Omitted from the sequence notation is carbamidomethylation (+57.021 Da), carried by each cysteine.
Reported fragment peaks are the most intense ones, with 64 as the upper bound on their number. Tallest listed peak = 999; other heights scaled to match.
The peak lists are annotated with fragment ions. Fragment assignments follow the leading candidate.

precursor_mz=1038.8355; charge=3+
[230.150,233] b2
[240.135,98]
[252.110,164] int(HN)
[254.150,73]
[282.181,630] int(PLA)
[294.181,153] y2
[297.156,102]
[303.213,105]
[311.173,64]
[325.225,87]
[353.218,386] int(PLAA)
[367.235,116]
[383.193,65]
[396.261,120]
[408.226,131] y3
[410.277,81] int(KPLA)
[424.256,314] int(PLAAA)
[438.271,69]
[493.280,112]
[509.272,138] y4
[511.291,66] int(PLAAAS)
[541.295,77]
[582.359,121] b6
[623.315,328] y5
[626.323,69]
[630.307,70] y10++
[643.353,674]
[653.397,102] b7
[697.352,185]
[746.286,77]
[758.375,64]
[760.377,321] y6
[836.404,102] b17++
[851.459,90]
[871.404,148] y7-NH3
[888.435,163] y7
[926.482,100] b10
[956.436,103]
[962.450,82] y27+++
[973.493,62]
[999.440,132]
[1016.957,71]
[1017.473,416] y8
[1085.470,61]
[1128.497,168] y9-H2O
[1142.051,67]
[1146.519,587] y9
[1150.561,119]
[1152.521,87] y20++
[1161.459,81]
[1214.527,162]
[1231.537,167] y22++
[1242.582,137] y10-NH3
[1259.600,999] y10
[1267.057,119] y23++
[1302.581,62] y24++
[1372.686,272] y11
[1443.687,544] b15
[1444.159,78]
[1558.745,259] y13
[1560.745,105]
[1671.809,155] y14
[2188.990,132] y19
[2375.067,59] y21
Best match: TKPLAAASADGSDEELDAILEEQHNTNFK, very high, 99%
Elemental formula: C132H208N36O51 | Calculated mass: 3113.4789 Da | Error: +1.8 ppm | Matched intensity: 71% | Cleavages seen: 20 of 28 | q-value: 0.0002 | Source protein: Alcohol acetyltransferase (BJF96_g8919, A0AA44WBI1) | Organism: Verticillium dahliae | Measured neutral mass: 3113.485 Da | Order not shown by the fragments: T1-K2, P3-A5, G11-E15, F28-K29

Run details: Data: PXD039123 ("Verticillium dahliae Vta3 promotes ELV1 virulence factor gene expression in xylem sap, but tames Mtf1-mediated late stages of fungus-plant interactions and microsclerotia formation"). Sample organism: Verticillium dahliae JR2. Experimental condition: strain: JR2; material: mycelium; medium: potato dextrose medium; time: 5 days growth; extract: GFP-Trap pull-down eluate. Enzyme: trypsin. The measurements were made on Q Exactive HF. Peaks come from MaxQuant's processed lists, in which most multiply charged fragments are given as 1+.